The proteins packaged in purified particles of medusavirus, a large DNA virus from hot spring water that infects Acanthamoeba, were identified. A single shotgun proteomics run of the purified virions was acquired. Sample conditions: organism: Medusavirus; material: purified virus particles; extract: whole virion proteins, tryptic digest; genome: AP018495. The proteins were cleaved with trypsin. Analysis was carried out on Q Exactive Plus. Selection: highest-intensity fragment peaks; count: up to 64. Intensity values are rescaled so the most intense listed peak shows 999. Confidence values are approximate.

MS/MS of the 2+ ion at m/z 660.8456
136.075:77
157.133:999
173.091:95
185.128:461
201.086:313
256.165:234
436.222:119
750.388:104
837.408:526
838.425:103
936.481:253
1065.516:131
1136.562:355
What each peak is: y4 436.222 | y7 750.388 | y8 837.408 | y9 936.481 | y10 1065.516 | y11 1136.562 | b2 185.128 | b3 256.165 | a2 157.133 | int(AE-28) 173.091 | int(AE) 201.086
Ranked matches:
- AIAEVSNSITGMK, 99%
Modifications: none; Chemical formula: C55H97N15O20S; Mass error: +0.9 ppm; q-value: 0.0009; Stretches of unproven order: A1-I2, N7-I9, T10-K13